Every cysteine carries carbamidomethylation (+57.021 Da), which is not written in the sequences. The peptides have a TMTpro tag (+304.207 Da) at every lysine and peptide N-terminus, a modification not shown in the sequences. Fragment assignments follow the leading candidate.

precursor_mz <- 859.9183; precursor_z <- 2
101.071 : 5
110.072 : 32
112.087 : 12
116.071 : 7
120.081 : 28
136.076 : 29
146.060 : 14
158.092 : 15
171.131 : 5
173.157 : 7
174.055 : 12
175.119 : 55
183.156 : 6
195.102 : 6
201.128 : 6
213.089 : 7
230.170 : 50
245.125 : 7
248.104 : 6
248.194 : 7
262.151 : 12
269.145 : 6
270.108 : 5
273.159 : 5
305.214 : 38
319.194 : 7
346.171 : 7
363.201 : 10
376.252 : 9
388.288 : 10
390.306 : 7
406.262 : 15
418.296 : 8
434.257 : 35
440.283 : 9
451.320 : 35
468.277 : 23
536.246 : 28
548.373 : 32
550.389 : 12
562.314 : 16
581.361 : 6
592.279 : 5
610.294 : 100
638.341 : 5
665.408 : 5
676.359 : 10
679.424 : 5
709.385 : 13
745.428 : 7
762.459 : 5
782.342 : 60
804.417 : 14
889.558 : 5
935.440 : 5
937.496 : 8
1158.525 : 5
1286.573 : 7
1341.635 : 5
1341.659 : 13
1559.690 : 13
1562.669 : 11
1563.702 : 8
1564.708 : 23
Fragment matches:
- y1, 175.119
- y2, 262.151
- y3, 363.201
- y5, 610.294
- y7, 782.342
- b1, 434.257
- b2, 562.314
- b3, 709.385
- b5, 937.496
- y1-17, 158.092
- y2-17, 245.125
- y3-17, 346.171
- y4-17, 536.246
- y5-18, 592.279
- a1, 406.262
- internal-GW[Trp->Kynurenin], 248.104
- immonium Q, 101.071
- immonium R-17, 112.087
- immonium F, 120.081
- whole tag, 305.214
Sequences that fit:
* EQFLDGDGW[Trp->Kynurenin]TSR | 90%
Mods: oxidation to kynurenine on W9 | Formula: C68[13C]7H112N18[15N]2O26 | Calculated monoisotopic mass: 1717.8232 Da | Precursor mass error: -0.7 ppm | Share of listed intensity explained: 48% | Bond coverage: 8 of 11 | Precursor neutral mass: 1717.822 Da

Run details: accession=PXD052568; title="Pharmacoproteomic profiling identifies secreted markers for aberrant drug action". The sample originates from Homo sapiens. The proteins underwent trypsin digestion.